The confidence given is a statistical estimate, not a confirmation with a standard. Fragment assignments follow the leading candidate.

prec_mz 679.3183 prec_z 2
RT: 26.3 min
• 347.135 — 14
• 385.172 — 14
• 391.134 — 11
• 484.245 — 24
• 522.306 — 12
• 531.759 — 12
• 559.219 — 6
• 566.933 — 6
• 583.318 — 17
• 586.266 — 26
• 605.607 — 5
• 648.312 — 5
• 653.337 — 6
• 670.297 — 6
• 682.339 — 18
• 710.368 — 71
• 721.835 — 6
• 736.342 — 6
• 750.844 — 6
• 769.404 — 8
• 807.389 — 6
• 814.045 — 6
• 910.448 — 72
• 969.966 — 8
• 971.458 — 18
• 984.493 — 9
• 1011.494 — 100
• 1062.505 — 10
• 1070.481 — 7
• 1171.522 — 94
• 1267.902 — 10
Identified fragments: y4 522.306, y5 653.337, y6 710.368, y8 910.448, y9 1011.494, y10 1171.522, y10 2+ 586.266, b3 347.135, b5-H2O 559.219
Peptide call: SVC[+57.0215]TEAGMYAIR
P(correct): 99%
Modified residues: carbamidomethylation on C3
Precursor error: +4.0 ppm
Intensity explained: 65%
Cleavages seen: 6 of 11
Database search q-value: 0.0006
Species: Arabidopsis thaliana
Order taken from the database: S1-V2, E5-A6, Y9-R12

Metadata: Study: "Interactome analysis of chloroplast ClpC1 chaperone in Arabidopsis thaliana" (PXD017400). The sample is from Arabidopsis thaliana. Experimental condition: material: rosette leaf, StrepTactin affinity eluate. Enzyme: trypsin. Instrument: Q Exactive.